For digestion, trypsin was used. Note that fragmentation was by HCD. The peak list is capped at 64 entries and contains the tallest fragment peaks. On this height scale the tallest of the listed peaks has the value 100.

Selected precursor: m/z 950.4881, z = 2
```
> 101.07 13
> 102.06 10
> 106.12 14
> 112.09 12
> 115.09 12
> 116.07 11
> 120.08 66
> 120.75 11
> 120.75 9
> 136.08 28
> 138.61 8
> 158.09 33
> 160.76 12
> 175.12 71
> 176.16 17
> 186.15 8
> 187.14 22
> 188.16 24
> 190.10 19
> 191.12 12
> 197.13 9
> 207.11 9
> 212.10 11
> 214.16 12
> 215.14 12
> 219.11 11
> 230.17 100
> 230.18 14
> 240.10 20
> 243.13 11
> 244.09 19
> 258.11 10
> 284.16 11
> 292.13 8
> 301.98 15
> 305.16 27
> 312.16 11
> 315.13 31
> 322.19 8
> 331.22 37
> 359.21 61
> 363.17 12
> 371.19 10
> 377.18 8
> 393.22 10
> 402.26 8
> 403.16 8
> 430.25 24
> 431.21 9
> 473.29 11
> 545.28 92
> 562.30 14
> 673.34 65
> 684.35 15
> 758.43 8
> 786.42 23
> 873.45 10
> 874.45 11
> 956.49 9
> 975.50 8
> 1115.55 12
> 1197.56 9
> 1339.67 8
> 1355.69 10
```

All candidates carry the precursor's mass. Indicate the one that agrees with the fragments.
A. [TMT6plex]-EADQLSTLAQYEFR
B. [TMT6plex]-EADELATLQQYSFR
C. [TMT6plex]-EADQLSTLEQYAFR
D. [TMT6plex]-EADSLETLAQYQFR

C fits best. Ion types: b and y; matched: 9 for A, 6 for B, 11 for C and 7 for D.

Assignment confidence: 99%
Annotated peaks: 101.07 Q immonium; 102.06 E immonium; 112.09 R-17 immonium; 120.08 F immonium; 136.08 Y immonium; 158.09 y1-17; 175.12 y1; 187.14 int. TL-28; 191.12 int. AF-28; 197.13 int. TL-18; 215.14 int. TL; 219.11 int. AF; 230.17 intact tag; 240.10 int. EQ-18; 243.13 int. LE; 244.09 int. DQ; 258.11 int. EQ; 292.13 int. QY; 305.16 y2-17; 315.13 int. ADQ; 322.19 y2; 331.22 a1; 359.21 b1; 363.17 int. QYA; 371.19 int. LEQ; 393.22 y3; 402.26 a2; 430.25 b2; 431.21 int. STLE; 545.28 b3; 673.34 b4; 684.35 y5; 758.43 a5; 786.42 b5; 873.45 b6; 956.49 b7-18; 1355.69 y11